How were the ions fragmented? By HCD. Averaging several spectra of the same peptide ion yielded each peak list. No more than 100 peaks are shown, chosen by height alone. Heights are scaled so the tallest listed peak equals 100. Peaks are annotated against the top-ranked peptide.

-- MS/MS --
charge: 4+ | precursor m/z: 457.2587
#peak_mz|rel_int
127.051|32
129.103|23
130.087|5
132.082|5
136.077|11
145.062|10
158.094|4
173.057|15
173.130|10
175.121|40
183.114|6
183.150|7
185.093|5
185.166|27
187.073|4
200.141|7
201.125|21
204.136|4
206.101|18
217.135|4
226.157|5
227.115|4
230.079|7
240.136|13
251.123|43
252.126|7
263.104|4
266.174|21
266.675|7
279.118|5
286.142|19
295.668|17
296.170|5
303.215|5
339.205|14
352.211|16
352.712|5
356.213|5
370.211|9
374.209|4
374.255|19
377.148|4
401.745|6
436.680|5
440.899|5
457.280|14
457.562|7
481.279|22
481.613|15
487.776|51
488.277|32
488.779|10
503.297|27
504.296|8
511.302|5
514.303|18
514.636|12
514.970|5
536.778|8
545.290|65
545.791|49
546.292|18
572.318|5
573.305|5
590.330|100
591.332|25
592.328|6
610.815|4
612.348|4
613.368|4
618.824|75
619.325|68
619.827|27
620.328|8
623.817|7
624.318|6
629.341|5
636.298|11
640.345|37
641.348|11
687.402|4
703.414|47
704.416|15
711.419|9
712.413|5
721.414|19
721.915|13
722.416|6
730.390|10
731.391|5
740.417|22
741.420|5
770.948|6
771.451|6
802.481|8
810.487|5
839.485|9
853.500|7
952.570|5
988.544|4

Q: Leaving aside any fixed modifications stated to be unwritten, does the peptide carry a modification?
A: Modifications to report: none.

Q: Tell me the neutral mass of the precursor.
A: Subtract 1.00728 from the m/z and multiply the result by 4: 1825.006 Da.

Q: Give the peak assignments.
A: 175.12 = y1 +R, 303.22 = y2 +K, 374.26 = y3 +A, 503.30 = y4 +E, 590.33 = y5 +S, 295.67 = y5++, 703.41 = y6 +L, 352.21 = y6++, 802.48 = y7 +V, 401.75 = y7++, 988.54 = y9 +GE, 721.41 = y13++, 481.28 = y13+++, 770.95 = y14++ +V, 514.30 = y14+++, 173.06 = b2 +GD, 286.14 = b3 +L, 158.09 = y1-NH3, 572.32 = y5-H2O, 573.31 = y5-NH3, 712.41 = y13-H2O++, 145.06 = a2, 296.17 = y5++ M+1, 352.71 = y6++ M+1, 481.61 = y13+++ M+1, 504.30 = y4 M+1, 514.64 = y14+++ M+1, 514.97 = y14+++ M+2, 591.33 = y5 M+1, 592.33 = y5 M+2, 704.42 = y6 M+1, 721.92 = y13++ M+1, 722.42 = y13++ M+2, 771.45 = y14++ M+1

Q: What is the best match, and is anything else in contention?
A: GDLVSRPIGEVLSEAKR (99%)

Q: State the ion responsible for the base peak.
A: m/z 590.330: y5, the last 5 residues (SEAKR), charge 1+.

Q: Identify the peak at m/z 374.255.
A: The annotation at m/z 374.255 is y3, which stands for the last 3 residues (AKR), charge 1+.